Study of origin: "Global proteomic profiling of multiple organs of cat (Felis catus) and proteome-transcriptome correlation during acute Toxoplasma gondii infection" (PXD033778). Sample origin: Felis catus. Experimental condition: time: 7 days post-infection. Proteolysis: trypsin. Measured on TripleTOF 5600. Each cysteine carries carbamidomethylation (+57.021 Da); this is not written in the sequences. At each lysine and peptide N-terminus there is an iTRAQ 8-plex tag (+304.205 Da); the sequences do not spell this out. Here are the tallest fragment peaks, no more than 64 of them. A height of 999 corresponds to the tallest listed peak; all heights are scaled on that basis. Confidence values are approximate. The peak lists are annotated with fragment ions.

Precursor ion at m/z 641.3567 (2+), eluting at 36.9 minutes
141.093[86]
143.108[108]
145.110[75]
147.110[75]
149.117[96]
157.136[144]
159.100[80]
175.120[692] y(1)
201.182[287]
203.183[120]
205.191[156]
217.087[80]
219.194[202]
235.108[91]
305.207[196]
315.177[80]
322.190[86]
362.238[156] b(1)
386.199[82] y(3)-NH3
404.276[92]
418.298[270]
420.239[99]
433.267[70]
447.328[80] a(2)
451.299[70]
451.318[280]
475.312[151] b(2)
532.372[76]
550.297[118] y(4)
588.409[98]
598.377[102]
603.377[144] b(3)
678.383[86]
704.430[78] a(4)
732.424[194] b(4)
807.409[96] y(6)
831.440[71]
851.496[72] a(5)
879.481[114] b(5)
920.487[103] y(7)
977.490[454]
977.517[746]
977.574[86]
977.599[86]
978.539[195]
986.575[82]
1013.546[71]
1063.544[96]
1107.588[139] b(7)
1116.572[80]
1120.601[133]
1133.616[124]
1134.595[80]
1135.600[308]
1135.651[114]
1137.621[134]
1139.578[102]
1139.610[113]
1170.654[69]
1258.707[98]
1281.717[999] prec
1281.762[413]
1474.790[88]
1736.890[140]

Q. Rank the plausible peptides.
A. {"GLQEFLDR": "near certain"}

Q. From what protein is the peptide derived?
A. Nucleoporin 155 (NUP155, A0ABI7ZY25), residues 716 to 723.

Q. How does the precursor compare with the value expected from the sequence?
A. The calculated m/z is 641.3589, so the error is -3.4 ppm.

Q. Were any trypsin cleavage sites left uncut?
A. Count: 0.

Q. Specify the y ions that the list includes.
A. y1, y4, y6 and y7.